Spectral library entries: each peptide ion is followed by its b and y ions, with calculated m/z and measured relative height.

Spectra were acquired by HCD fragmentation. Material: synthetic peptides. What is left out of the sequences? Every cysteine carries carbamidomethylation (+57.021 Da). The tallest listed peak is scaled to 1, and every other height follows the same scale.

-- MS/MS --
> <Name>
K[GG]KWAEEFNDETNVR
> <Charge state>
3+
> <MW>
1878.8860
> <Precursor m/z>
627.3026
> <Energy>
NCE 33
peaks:
175.119(0.28) = y1
274.187(0.10) = y2
314.682(0.03) = b4^2
371.240(0.21) = b2
379.203(0.05) = b5^2
388.230(0.26) = y3
443.725(0.08) = b6^2
489.278(0.74) = y4
497.733(0.02) = y8^2
517.259(0.05) = b7^2
557.319(0.11) = b3
618.321(0.70) = y5
628.357(0.15) = b4
631.794(0.03) = b9^2
733.348(1.00) = y6
757.399(0.24) = b5
819.381(0.03) = y13^2
847.390(0.93) = y7
886.442(0.39) = b6
994.459(0.29) = y8
1033.510(0.10) = b7
1123.501(0.08) = y9

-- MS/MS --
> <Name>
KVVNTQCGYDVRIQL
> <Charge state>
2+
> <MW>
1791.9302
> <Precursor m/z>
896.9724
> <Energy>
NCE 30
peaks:
228.171(0.12) = b2
260.160(0.05) = y2
327.239(0.26) = b3
373.245(0.03) = y3
441.282(0.05) = b4
529.346(0.20) = y4
542.330(0.06) = b5
626.311(0.01) = y10^2
628.414(1.00) = y5
670.388(0.09) = b6
676.835(0.02) = y11^2
710.854(0.10) = b12^2
743.441(0.16) = y6
767.396(0.08) = b13^2
783.391(0.04) = y13^2
830.419(0.05) = b7
831.425(0.20) = b14^2
887.440(0.02) = b8
906.504(0.07) = y7
963.526(0.26) = y8
1050.504(0.04) = b9
1123.556(0.32) = y9
1165.531(0.21) = b10
1251.615(0.18) = y10
1264.599(0.02) = b11
1352.663(0.13) = y11
1466.706(0.09) = y12
1565.774(0.02) = y13

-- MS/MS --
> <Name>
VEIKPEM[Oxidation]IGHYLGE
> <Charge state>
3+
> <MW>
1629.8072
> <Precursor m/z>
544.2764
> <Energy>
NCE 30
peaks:
148.060(0.78) = y1
205.082(0.48) = y2
229.118(1.00) = b2
318.166(0.12) = y3
342.202(0.08) = b3
481.229(0.09) = y4
575.800(0.48) = b10^2
581.266(0.53) = y10^2
618.288(0.07) = y5
645.313(0.31) = y11^2
657.332(0.21) = b11^2
675.310(0.15) = y6
696.393(0.03) = b6
701.855(0.49) = y12^2
713.874(0.10) = b12^2
742.384(0.07) = b13^2
766.377(0.50) = y13^2
788.394(0.09) = y7
843.428(0.04) = b7
935.429(0.04) = y8
1013.534(0.04) = b9
1161.525(0.57) = y10
1289.620(0.03) = y11

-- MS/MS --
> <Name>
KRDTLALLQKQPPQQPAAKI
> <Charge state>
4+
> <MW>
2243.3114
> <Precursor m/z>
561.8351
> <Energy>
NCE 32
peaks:
132.102(0.10) = y1
250.166(0.34) = y5^2
260.197(0.28) = y2
307.685(0.07) = b5^2
331.234(0.14) = y3
343.203(0.17) = b6^2
399.745(0.48) = b7^2
402.271(0.10) = y4
456.287(0.24) = b8^2
464.949(0.17) = b12^3
475.277(0.17) = y9^2
497.300(0.07) = b13^3
499.324(1.00) = y5
520.317(0.10) = b9^2
539.986(0.07) = b14^3
582.672(0.07) = b15^3
584.364(0.10) = b10^2
603.354(0.07) = y11^2
614.362(0.10) = b5
627.382(0.03) = y6
648.393(0.38) = b11^2
667.383(0.07) = y12^2
685.399(0.28) = b6
696.920(0.10) = b12^2
723.925(0.07) = y13^2
798.483(0.31) = b7
809.475(0.24) = b14^2
852.494(0.07) = y8
873.505(0.07) = b15^2
911.567(0.07) = b8
949.547(0.24) = y9
1039.626(0.03) = b9

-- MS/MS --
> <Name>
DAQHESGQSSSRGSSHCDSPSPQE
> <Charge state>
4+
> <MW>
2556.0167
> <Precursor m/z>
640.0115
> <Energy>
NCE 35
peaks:
148.060(0.61) = y1
187.071(0.06) = b2
276.119(0.08) = y2
315.130(0.04) = b3
373.172(0.36) = y3
424.185(0.08) = b12^3
452.189(0.14) = b4
581.231(0.14) = b5
600.243(0.16) = b17^3
638.586(0.62) = b18^3
667.596(1.00) = b19^3
668.263(0.45) = b6
699.947(0.24) = b20^3
707.801(0.02) = b14^2
725.285(0.03) = b7
728.958(0.74) = b21^3
751.317(0.08) = b15^2
759.316(0.04) = y7
761.309(0.05) = b22^3
803.995(0.05) = b23^3
819.846(0.16) = b16^2
853.344(0.03) = b8
899.862(0.04) = b17^2
940.375(0.02) = b9
957.375(0.14) = b18^2
1000.891(0.18) = b19^2
1092.933(0.04) = b21^2

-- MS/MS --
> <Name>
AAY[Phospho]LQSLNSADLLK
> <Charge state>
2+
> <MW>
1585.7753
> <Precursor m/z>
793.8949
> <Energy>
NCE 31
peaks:
143.081(0.06) = b2
147.113(0.06) = y1
260.197(0.07) = y2
373.281(0.07) = y3
386.111(1.00) = b3
488.308(0.07) = y4
499.195(0.24) = b4
544.801(0.01) = y10^2
559.345(0.04) = y5
627.254(0.08) = b5
646.377(0.11) = y6
714.286(0.02) = b6
760.420(0.26) = y7
827.370(0.02) = b7
873.504(0.17) = y8
960.536(0.59) = y9
1088.595(0.27) = y10
1201.679(0.19) = y11
1214.509(0.01) = b11
1444.708(0.04) = y12

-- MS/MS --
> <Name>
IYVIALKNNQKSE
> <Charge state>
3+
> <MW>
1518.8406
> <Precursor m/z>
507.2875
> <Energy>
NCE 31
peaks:
148.060(0.05) = y1
235.092(0.23) = y2
277.155(1.00) = b2
363.187(0.20) = y3
376.223(0.23) = b3
424.217(0.14) = y7^2
480.759(0.23) = y8^2
491.246(0.04) = y4
516.278(0.64) = y9^2
560.344(0.02) = b5
572.820(0.84) = y10^2
605.289(0.07) = y5
622.354(0.88) = y11^2
703.886(0.36) = y12^2
719.332(0.25) = y6
847.427(0.32) = y7
960.511(0.20) = y8
1031.548(0.43) = y9
1144.632(0.11) = y10

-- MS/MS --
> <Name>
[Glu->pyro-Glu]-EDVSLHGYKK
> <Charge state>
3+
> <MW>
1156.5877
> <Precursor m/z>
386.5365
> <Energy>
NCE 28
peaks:
147.113(0.16) = y1
227.066(0.14) = b2
248.150(0.01) = y4^2
275.208(0.03) = y2
316.679(0.52) = y5^2
326.135(0.02) = b3
373.221(0.17) = y6^2
413.167(0.02) = b4
416.737(1.00) = y7^2
438.271(0.03) = y3
466.272(0.20) = y8^2
495.293(0.25) = y4
523.785(0.08) = y9^2
632.352(0.25) = y5
745.436(0.03) = y6
832.468(0.05) = y7

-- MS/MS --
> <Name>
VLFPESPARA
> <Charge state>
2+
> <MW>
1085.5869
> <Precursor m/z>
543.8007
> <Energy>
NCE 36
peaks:
213.160(0.42) = b2
360.228(0.01) = b3
364.190(0.45) = y7^2
414.246(0.12) = y4
437.725(0.04) = y8^2
501.278(0.44) = y5
630.321(0.30) = y6
727.373(1.00) = y7
874.442(0.26) = y8
987.526(0.03) = y9

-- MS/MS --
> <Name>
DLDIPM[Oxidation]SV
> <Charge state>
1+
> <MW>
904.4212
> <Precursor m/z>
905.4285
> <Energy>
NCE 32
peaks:
205.118(0.02) = y2
229.118(0.09) = b2
344.145(0.02) = b3
352.154(0.11) = y3
449.206(1.00) = y4
457.229(0.05) = b4
554.282(0.04) = b5
701.317(0.03) = b6
788.349(0.03) = b7

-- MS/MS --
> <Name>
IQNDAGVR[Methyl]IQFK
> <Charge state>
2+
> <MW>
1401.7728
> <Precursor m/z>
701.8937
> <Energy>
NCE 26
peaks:
147.113(0.08) = y1
242.150(0.69) = b2
294.181(0.33) = y2
466.787(0.05) = y8^2
471.220(0.32) = b4
535.324(0.05) = y4
555.307(0.05) = b10^2
581.322(0.41) = y10^2
628.841(0.13) = b11^2
645.352(0.59) = y11^2
705.441(0.08) = y5
861.531(0.30) = y7
868.464(0.09) = b8
932.568(0.54) = y8
981.548(0.06) = b9
1047.595(0.22) = y9
1109.606(0.33) = b10
1161.637(1.00) = y10
1256.675(0.16) = b11

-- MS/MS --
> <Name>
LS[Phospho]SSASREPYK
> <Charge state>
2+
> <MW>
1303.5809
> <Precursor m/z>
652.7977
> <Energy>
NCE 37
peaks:
147.113(0.98) = y1
310.176(0.34) = y2
407.229(1.00) = y3
425.725(0.13) = y7^2
469.241(0.19) = y8^2
512.757(0.25) = y9^2
536.271(0.09) = y4
692.373(0.19) = y5
779.405(0.83) = y6
850.442(0.73) = y7
937.474(0.78) = y8
1024.506(0.33) = y9